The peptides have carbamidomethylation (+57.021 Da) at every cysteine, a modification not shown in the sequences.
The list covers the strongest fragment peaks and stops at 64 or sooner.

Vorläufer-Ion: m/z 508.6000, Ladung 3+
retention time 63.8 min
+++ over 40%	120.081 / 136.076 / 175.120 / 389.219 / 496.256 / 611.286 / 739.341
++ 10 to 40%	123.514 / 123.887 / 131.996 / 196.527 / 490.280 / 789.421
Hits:
1) QLFPSIVQDGYTR - fairly confident, 90%
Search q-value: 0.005
Source protein: DNA, SC111 (AO090701000579, Q2U842)
Location: 425-437
Protein's organism: Aspergillus oryzae
Order not fixed by the main ion series: Q1-F3, P4-V7, G10-T12
Peak assignments: {"175.120": "y1", "496.256": "y4", "611.286": "y5", "739.341": "y6", "389.219": "b3", "120.081": "immonium F", "136.076": "immonium Y"}

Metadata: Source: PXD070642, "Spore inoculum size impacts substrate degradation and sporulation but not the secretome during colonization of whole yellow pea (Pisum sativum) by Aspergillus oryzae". Species in the dataset: Lathyrus oleraceus and Aspergillus oryzae RIB40. Sample details: material: aqueous extract of colonized pea; time: 7 days; medium: whole yellow pea (solid-state fermentation). Protease for the digest: trypsin. Instrument | Orbitrap Exploris 480.